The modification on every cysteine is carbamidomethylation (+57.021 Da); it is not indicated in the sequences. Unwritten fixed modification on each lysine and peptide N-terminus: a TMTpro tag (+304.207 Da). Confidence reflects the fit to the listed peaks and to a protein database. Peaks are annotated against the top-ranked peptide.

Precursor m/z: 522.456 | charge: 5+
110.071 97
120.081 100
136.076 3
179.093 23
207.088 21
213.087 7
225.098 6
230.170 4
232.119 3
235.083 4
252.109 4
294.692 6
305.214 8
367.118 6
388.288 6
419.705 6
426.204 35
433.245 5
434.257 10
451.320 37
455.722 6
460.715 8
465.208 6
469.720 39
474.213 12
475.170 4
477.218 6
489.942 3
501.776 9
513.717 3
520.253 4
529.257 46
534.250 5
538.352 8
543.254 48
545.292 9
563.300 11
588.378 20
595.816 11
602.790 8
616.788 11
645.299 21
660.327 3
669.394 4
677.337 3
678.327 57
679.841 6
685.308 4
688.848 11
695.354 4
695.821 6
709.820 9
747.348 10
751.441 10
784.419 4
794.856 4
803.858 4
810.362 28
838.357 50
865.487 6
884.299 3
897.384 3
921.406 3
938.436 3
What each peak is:
y1+: 451.32
y2+: 588.38
y2++: 294.69
y3+: 751.44
y4+: 865.49
y4++: 433.25
y5++: 501.78
y6++: 545.29
y7++: 595.82
y9++: 688.85
b4++: 426.20
b5+: 938.44
b5++: 469.72
b6++: 543.25
b7++: 616.79
b8++: 645.30
b9++: 709.82
b11++: 803.86
y9-H2O++: 679.84
b5-NH3+: 921.41
b5-H2O++: 460.72
b6-H2O++: 534.25
b11-H2O++: 794.86
internal-SH-H2O: 207.09
internal-SH: 225.10
internal-HN: 252.11
imm. H: 110.07
imm. F: 120.08
imm. Y: 136.08
cleaved tag: 305.21
Peptide call: CRDDSFFGETSHNYHK, probability 99%
Molecular formula: C101[13C]14H168N28[15N]4O35S
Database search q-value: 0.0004
Source protein: Matrin-3 (MATR3, P43243)
Order taken from the database: C1-D4

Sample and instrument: Species of origin: Homo sapiens. Recorded for this sample: strain: HEC-50B; material: cells; time: 12 days culture; extract: phosphopeptides (Fe-NTA enrichment); mixed conditions: wild type and MAPK14 knockout, 2D monolayer and 3D spheroid; fraction: 2. Cleaved with trypsin. Mass spectrometer: Orbitrap Exploris 480. Fragmentation method: HCD.